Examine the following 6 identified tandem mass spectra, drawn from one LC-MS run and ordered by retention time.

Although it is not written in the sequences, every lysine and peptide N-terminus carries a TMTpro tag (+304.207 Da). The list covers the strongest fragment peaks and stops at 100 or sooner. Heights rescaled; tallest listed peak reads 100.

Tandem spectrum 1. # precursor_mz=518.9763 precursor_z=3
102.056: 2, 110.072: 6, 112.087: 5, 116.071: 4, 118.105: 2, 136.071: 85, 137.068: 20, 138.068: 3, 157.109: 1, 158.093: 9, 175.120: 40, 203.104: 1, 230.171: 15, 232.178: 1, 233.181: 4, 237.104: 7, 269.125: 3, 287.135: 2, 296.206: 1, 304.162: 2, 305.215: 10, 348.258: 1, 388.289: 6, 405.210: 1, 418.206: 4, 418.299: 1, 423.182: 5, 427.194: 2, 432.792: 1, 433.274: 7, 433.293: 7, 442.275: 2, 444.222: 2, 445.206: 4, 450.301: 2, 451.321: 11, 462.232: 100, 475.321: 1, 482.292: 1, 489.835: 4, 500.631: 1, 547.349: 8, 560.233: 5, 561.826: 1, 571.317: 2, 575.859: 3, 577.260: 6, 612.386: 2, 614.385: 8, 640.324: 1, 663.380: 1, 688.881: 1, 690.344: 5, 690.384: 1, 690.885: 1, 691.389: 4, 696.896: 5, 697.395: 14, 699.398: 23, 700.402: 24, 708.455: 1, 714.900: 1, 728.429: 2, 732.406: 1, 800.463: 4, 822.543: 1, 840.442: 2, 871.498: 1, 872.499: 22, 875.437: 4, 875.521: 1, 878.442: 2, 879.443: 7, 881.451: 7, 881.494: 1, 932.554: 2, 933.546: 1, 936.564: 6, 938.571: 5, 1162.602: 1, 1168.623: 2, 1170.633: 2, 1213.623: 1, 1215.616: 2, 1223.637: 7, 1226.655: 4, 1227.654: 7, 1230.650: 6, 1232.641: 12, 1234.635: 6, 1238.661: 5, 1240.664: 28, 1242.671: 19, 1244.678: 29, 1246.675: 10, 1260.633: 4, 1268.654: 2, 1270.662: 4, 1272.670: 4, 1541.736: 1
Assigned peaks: 175.120 [y(1)]; 304.162 [y(2)]; 405.210 [y(3)]; 462.232 [y(4)]; 577.260 [y(5)]; 690.344 [y(6)]; 561.826 [y(7)(2+)]; 433.274 [b(1)]; 433.293 [b(2)(2+)]; 489.835 [b(3)(2+)]; 547.349 [b(4)(2+)]; 575.859 [b(5)(2+)]; 157.109 [y(1)-18]; 158.093 [y(1)-17]; 287.135 [y(2)-17]; 444.222 [y(4)-18]; 445.206 [y(4)-17]; 560.233 [y(5)-17]; 102.056 [imm E]; 112.087 [imm R-17]; 305.215 [intact tag]
Best match: QKIDGTER, 0.99

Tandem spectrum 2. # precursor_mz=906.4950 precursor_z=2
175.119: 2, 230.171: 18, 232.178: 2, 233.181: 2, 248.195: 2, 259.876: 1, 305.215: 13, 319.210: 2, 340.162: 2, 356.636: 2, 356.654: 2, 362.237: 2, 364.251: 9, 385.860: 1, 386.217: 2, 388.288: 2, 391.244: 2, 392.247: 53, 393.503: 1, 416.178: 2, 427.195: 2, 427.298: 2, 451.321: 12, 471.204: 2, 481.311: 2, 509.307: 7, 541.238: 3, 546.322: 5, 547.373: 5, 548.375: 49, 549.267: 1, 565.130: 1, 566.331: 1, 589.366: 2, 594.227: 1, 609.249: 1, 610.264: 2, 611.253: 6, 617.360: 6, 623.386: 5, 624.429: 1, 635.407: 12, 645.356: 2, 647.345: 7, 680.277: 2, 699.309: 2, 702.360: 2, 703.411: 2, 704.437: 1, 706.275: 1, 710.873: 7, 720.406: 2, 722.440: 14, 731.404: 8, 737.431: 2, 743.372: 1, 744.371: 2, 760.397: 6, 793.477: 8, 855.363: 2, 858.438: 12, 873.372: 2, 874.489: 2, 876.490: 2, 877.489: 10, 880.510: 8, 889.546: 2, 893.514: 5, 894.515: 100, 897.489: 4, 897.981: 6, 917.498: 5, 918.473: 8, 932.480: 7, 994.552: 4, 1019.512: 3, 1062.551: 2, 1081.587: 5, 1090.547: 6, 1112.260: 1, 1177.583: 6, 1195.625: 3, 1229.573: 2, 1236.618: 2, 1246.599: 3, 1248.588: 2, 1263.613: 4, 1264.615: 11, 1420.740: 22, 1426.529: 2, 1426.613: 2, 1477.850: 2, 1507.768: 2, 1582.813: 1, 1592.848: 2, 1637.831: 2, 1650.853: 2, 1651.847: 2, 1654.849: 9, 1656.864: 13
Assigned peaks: 451.321 [y(1)]; 548.375 [y(2)]; 635.407 [y(3)]; 722.440 [y(4)]; 793.477 [y(5)]; 880.510 [y(6)]; 994.552 [y(7)]; 1081.587 [y(8)]; 1195.625 [y(9)]; 1420.740 [y(12)]; 710.873 [y(12)(2+)]; 392.247 [b(1)]; 546.322 [b(3)]; 617.360 [b(4)]; 731.404 [b(5)]; 932.480 [b(7)]; 1019.512 [b(8)]; 1090.547 [b(9)]; 1177.583 [b(10)]; 1264.615 [b(11)]; 702.360 [y(12)-17(2+)]; 1246.599 [b(11)-18]; 364.251 [a(1)]; 589.366 [a(4)]; 703.411 [a(5)]; 1062.551 [a(9)]; 1236.618 [a(11)]; 897.489 [prec-18(2+)]; 897.981 [prec-17(2+)]; 340.162 [int. PGAN]; 427.195 [int. PGANS]; 541.238 [int. PGANSN]; 305.215 [intact tag]
Best match: SPGANSNSASSPK, 0.99

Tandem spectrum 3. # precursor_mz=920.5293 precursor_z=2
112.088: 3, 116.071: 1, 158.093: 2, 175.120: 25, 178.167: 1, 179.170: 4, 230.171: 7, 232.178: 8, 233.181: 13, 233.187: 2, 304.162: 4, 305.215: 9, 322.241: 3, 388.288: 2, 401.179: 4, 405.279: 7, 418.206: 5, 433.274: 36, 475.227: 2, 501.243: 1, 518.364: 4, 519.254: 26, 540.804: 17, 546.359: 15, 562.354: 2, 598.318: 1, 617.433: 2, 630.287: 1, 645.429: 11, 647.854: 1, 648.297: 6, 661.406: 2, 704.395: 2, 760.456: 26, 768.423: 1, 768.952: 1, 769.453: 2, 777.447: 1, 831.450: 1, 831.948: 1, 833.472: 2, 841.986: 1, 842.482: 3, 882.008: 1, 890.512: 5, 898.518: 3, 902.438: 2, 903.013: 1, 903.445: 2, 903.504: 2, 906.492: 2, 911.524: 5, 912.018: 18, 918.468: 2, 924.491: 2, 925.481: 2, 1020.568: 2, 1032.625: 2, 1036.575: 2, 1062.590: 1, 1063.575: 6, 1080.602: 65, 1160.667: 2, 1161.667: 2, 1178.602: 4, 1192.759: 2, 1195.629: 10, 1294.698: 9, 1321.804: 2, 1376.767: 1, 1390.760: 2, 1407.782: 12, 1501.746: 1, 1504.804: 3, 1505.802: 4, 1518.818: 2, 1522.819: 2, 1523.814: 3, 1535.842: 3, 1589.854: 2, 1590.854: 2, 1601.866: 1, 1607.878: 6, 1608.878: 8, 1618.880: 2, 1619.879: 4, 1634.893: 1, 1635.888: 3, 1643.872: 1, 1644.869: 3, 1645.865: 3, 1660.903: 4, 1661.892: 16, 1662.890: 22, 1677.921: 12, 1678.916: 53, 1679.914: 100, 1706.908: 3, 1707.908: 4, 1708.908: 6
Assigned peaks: 175.120 [y(1)]; 304.162 [y(2)]; 418.206 [y(3)]; 519.254 [y(4)]; 648.297 [y(5)]; 1080.602 [y(6)]; 540.804 [y(6)(2+)]; 1195.629 [y(7)]; 598.318 [y(7)(2+)]; 1294.698 [y(8)]; 647.854 [y(8)(2+)]; 1407.782 [y(9)]; 704.395 [y(9)(2+)]; 433.274 [b(1)]; 546.359 [b(2)]; 645.429 [b(3)]; 760.456 [b(4)]; 1192.759 [b(5)]; 1321.804 [b(6)]; 661.406 [b(6)(2+)]; 768.952 [b(8)(2+)]; 833.472 [b(9)(2+)]; 158.093 [y(1)-17]; 401.179 [y(3)-17]; 501.243 [y(4)-18]; 630.287 [y(5)-18]; 1062.590 [y(6)-18]; 1063.575 [y(6)-17]; 1178.602 [y(7)-17]; 1390.760 [y(9)-17]; 405.279 [a(1)]; 518.364 [a(2)]; 617.433 [a(3)]; 911.524 [prec-18(2+)]; 912.018 [prec-17(2+)]; 562.354 [int. KE]; 777.447 [int. KETN]; 112.088 [imm R-17]; 305.215 [intact tag]; 769.453 [b(8)(2+)+i]
Best match: QLVDKETNER, 0.99

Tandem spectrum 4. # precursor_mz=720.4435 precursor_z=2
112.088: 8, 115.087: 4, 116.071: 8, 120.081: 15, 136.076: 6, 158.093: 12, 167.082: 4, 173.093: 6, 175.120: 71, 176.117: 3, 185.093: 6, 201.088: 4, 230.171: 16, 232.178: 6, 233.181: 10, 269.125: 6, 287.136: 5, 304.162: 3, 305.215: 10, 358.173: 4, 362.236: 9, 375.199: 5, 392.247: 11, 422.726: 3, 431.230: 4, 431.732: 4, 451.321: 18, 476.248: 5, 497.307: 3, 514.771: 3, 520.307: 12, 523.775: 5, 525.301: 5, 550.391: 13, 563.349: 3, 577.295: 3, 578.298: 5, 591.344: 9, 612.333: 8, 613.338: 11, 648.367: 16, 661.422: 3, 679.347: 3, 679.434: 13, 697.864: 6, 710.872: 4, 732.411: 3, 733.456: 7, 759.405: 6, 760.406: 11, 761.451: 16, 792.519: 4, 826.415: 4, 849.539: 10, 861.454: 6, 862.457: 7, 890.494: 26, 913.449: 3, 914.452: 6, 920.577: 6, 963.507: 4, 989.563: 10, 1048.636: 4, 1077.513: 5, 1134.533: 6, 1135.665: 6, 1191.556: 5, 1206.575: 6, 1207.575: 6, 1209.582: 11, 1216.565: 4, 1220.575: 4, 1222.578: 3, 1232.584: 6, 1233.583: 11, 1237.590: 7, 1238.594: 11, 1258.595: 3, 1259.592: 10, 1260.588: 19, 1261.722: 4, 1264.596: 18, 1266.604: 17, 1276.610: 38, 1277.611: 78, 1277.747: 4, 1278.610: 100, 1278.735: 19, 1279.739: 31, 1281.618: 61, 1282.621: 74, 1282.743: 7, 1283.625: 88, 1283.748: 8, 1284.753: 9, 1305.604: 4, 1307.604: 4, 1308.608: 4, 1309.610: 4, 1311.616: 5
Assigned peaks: 451.321 [y(1)]; 550.391 [y(2)]; 679.434 [y(3)]; 792.519 [y(4)]; 849.539 [y(5)]; 920.577 [y(6)]; 1048.636 [y(7)]; 392.247 [b(1)]; 520.307 [b(2)]; 591.344 [b(3)]; 648.367 [b(4)]; 761.451 [b(5)]; 890.494 [b(6)]; 989.563 [b(7)]; 661.422 [y(3)-18]; 563.349 [a(3)]; 733.456 [a(5)]; 305.215 [intact tag]
Best match: SQAGIEVK, 0.90
Likely interfering peptide: GYSFTTTAER (2+), giving 175.120 [y(1)]; 304.162 [y(2)]; 375.199 [y(3)]; 476.248 [y(4)]; 525.301 [b(2)]; 577.295 [y(5)]; 612.333 [b(3)]; 759.405 [b(4)]

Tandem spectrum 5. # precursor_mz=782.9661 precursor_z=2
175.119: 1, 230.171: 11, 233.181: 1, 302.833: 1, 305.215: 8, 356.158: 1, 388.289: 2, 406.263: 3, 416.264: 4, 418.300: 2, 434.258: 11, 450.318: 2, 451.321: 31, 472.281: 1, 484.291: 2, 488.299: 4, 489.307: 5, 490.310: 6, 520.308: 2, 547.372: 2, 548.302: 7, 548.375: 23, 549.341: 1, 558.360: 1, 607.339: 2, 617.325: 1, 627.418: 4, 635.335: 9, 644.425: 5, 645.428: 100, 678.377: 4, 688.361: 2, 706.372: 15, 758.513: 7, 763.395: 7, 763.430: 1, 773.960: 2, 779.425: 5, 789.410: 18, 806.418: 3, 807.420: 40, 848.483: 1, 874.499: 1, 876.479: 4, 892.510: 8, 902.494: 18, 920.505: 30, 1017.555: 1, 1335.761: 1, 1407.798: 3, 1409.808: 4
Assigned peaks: 451.321 [y(1)]; 548.375 [y(2)]; 645.428 [y(3)]; 758.513 [y(4)]; 434.258 [b(1)]; 548.302 [b(2)]; 635.335 [b(3)]; 706.372 [b(4)]; 807.420 [b(5)]; 920.505 [b(6)]; 1017.555 [b(7)]; 627.418 [y(3)-18]; 617.325 [b(3)-18]; 688.361 [b(4)-18]; 789.410 [b(5)-18]; 902.494 [b(6)-18]; 406.263 [a(1)]; 520.308 [a(2)]; 607.339 [a(3)]; 678.377 [a(4)]; 779.425 [a(5)]; 892.510 [a(6)]; 773.960 [prec-18(2+)]; 305.215 [intact tag]
Best match: ENSATLPPK, 0.99

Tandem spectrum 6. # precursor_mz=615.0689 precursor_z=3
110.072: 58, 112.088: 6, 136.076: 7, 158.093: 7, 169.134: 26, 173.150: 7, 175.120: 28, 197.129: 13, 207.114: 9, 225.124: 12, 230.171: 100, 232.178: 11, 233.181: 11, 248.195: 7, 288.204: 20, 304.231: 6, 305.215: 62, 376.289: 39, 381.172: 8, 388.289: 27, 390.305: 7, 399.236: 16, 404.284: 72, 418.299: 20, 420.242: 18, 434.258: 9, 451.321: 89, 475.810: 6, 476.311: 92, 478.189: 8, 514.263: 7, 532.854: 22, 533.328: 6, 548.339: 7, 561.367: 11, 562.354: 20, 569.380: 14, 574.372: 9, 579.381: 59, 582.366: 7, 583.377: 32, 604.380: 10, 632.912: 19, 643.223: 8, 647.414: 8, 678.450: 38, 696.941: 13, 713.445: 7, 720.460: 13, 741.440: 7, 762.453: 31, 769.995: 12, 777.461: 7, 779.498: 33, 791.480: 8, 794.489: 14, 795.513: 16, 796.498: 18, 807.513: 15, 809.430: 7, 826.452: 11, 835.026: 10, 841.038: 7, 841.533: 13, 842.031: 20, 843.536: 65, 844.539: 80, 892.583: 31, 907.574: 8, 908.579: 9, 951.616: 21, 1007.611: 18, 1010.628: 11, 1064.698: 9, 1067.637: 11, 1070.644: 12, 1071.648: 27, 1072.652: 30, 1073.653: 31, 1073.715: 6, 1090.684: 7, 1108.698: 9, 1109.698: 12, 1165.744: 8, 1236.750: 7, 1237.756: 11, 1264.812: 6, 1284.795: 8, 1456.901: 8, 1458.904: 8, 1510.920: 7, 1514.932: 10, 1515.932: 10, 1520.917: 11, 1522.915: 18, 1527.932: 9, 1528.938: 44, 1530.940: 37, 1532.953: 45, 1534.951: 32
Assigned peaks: 451.321 [y(1)]; 579.381 [y(2)]; 678.450 [y(3)]; 779.498 [y(4)]; 892.583 [y(5)]; 1007.611 [y(6)]; 720.460 [y(7)(2+)]; 404.284 [b(1)]; 951.616 [b(3)]; 476.311 [b(3)(2+)]; 1064.698 [b(4)]; 532.854 [b(4)(2+)]; 1165.744 [b(5)]; 583.377 [b(5)(2+)]; 1264.812 [b(6)]; 632.912 [b(6)(2+)]; 696.941 [b(7)(2+)]; 561.367 [y(2)-18]; 562.354 [y(2)-17]; 574.372 [b(5)-18(2+)]; 376.289 [a(1)]; 305.215 [intact tag]
Best match: VKDLTVQK, 0.99

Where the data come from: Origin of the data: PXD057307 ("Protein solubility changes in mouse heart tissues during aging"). This one is from Mus musculus. Cleavage enzyme: trypsin. Instrument and fragmentation method: Q Exactive HF, HCD.